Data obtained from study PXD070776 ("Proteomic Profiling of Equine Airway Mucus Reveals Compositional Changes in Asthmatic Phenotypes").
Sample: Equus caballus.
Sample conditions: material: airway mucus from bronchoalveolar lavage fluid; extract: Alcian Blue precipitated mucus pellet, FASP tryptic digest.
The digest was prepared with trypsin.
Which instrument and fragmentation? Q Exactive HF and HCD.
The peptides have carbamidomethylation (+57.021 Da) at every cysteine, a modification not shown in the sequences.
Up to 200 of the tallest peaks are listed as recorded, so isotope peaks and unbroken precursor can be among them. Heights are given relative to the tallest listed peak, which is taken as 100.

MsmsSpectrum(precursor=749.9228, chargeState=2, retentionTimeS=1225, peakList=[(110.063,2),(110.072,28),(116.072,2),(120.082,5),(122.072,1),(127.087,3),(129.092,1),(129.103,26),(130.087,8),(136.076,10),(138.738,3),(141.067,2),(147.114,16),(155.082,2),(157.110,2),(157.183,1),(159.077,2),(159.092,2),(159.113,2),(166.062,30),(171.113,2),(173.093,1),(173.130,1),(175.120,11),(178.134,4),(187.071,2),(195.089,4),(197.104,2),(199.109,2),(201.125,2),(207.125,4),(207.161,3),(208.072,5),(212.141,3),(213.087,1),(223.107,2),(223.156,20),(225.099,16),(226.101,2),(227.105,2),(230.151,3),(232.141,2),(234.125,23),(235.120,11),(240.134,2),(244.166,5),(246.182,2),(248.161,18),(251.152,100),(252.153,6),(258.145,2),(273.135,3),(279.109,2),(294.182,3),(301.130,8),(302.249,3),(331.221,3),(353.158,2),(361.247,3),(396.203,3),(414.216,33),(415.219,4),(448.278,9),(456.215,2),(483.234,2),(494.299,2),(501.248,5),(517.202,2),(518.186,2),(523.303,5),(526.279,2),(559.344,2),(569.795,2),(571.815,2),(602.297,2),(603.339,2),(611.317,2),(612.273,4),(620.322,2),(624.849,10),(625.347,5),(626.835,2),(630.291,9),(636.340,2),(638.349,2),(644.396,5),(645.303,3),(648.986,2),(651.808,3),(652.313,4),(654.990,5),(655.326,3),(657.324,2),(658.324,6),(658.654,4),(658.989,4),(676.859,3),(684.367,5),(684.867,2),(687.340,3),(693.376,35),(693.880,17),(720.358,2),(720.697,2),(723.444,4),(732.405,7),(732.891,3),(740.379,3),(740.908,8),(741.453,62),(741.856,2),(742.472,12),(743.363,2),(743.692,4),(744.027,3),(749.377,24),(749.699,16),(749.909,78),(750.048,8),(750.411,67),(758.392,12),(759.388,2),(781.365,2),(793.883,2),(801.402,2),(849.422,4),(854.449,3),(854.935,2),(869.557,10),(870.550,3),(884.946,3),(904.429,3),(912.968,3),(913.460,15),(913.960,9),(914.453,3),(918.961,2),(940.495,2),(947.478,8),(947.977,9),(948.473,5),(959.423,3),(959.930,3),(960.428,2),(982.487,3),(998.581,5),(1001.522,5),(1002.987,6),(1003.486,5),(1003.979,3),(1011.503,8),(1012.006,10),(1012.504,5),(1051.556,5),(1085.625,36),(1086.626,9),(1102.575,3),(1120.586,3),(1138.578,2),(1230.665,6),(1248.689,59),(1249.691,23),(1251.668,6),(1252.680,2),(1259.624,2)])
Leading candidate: LHYSEKPPVSITK
Probability: 0.99
Alternative assignments: n/a
Mods: none; Formula: C69H111N17O20; Mass error: +7.9 ppm; Intensity explained: 52%; Bonds covered: 11 of 12; Precursor neutral mass: 1497.831 Da
Labelled peaks:
110.072 Imm-H
129.103 y_1-H2O
130.087 y_1-NH3
136.076 Imm-Y
147.114 y_1
173.130 int SI-CO
201.125 int SI
223.156 a_2
230.151 y_2-H2O
240.134 int EK-H2O
248.161 y_2
251.152 b_2
252.153 b_2 iso1
258.145 int EK
273.135 int HY-CO
294.182 int PPV
301.130 int HY
361.247 y_3
396.203 b_3-H2O
414.216 b_3
415.219 b_3 iso1
448.278 y_4
483.234 b_4-H2O
494.299 int PPVSI
501.248 b_4
526.279 b_9^2+
569.795 b_10^2+
602.297 a_5
612.273 b_5-H2O
624.849 y_11^2+
625.347 y_11^2+ iso1
630.291 b_5
644.396 y_6
676.859 b_12^2+
684.367 y_12-H2O^2+
684.867 y_12-H2O^2+ iso1
693.376 y_12^2+
693.880 y_12^2+ iso1
723.444 y_7-H2O
740.379 b_6-H2O
740.908 precursor-H2O^2+
741.453 y_7
758.392 b_6
869.557 y_8
998.581 y_9
1051.556 b_9
1085.625 y_10
1086.626 y_10 iso1
1120.586 b_10-H2O
1230.665 y_11-H2O
1248.689 y_11
1249.691 y_11 iso1
1251.668 b_11
1252.680 b_11 iso1